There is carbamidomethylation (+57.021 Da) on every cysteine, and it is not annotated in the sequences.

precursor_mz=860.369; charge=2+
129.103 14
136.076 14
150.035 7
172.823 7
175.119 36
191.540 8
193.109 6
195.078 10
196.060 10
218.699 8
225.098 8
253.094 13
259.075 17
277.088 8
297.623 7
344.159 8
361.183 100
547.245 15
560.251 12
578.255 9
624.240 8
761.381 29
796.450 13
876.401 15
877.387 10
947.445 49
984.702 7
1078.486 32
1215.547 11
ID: EM(+15.99)LDHMADTLADGER, probability 99%
Monoisotopic mass: 1718.7240 Da; Intensity explained: 73%; Bond coverage: 9 of 14; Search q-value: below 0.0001; Species: Proteus mirabilis; Measured neutral mass: 1718.723 Da
Matched peaks: {"175.119": "y1 +R", "361.183": "y3 +GE", "547.245": "y5 +AD", "761.381": "y7 +TL", "876.401": "y8 +D", "947.445": "y9 +A", "1078.486": "y10 +M", "1215.547": "y11 +H", "277.088": "b2 +EM(+15.99)", "344.159": "y3-NH3", "259.075": "b2-H2O", "578.255": "b5-CH4SO", "624.240": "b5-H2O", "225.098": "internal DH-CO", "253.094": "internal DH"}

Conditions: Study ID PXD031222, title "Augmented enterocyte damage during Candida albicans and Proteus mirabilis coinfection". Organisms in this study: Candida albicans and Proteus mirabilis HI4320. Sample details: strain: HI4320; medium: KBM cell culture medium; treatment: none (unconditioned medium); time: 5 h. The proteins underwent trypsin digestion. Data were collected on Q Exactive HF.